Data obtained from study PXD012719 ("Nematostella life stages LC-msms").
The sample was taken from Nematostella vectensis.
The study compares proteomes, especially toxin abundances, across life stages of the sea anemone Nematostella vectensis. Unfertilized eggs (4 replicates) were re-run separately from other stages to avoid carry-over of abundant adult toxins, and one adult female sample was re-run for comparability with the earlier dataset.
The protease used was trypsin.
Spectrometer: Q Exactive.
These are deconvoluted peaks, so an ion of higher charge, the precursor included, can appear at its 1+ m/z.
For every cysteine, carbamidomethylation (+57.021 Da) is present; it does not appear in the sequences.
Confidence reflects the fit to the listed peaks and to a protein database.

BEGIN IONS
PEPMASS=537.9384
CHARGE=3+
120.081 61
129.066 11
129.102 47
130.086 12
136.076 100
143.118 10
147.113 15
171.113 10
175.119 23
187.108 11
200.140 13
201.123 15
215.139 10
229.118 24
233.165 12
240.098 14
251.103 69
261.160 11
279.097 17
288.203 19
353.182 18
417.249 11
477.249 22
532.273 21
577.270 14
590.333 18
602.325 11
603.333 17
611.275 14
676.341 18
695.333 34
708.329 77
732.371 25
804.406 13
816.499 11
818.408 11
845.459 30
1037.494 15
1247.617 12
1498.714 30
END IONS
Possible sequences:
- LGFEKENVYDELR, probability 99%
Theoretical neutral mass: 1610.7940 Da | Precursor error: -0.4 ppm | Cleavages seen: 9 of 12 | Protein's organism: Nematostella vectensis
Fragment matches:
120.08,imm(F)
136.08,imm(Y)
143.12,a_2
171.11,b_2
175.12,y_1
288.20,y_2
417.25,y_3
532.27,y_4
695.33,y_5
818.41,b_7
1037.49,y_8
1498.71,y_12